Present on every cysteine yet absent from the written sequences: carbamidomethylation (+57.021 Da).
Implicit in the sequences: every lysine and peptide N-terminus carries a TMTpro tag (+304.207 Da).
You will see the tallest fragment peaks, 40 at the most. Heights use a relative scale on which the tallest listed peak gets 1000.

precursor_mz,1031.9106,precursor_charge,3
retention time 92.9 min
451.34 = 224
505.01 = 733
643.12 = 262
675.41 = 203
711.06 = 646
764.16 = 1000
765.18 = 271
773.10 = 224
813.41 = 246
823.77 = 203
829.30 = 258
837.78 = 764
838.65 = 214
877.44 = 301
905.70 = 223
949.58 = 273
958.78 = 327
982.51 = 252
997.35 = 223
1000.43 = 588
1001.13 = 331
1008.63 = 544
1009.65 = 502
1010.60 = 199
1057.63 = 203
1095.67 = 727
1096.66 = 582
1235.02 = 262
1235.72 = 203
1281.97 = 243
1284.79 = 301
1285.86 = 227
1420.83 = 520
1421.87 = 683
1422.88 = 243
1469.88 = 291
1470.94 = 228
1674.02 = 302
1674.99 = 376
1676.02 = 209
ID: LAADPSVVNLGQGFPDISPPTYVK
Confidence: 0.90
Modifications: only the fixed ones
Formula: C130[13C]14H227N29[15N]4O41
Calculated monoisotopic mass: 3092.7043 Da
Precursor error: +1.8 ppm
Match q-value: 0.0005
Protein: Kynurenine--oxoglutarate transaminase 3 (KYAT3, Q6YP21)
Position in protein: 59-82
Organism: Homo sapiens
Measured neutral mass: 3092.710 Da
Order not fixed by the main ion series: L1-D4, P5-V8, N9-L10, G11-Q12, P15-I17, P19-V23
Peak labels:
| m/z | ion |
|---|---|
| 451.34 | y1 |
| 1008.63 | y6 |
| 505.01 | y6²⁺ |
| 1095.67 | y7 |
| 1420.83 | y10 |
| 711.06 | y10²⁺ |
| 813.41 | y12²⁺ |
| 905.70 | y14²⁺ |
| 675.41 | b4 |
| 1057.63 | b8 |
| 1284.79 | b10 |
| 643.12 | b10²⁺ |
| 1469.88 | b12 |
| 764.16 | b13²⁺ |
| 1674.02 | b14 |
| 837.78 | b14²⁺ |
| 1000.43 | b17²⁺ |
| 1096.66 | y7 isotope |
| 1285.86 | b10 isotope |
| 1470.94 | b12 isotope |
| 1674.99 | b14 isotope |

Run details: In terms of species, the sample is from Homo sapiens. Protein cleavage by trypsin. These are CID spectra acquired on Orbitrap Eclipse. Fragments were measured at unit resolution, so match them within 0.5 m/z.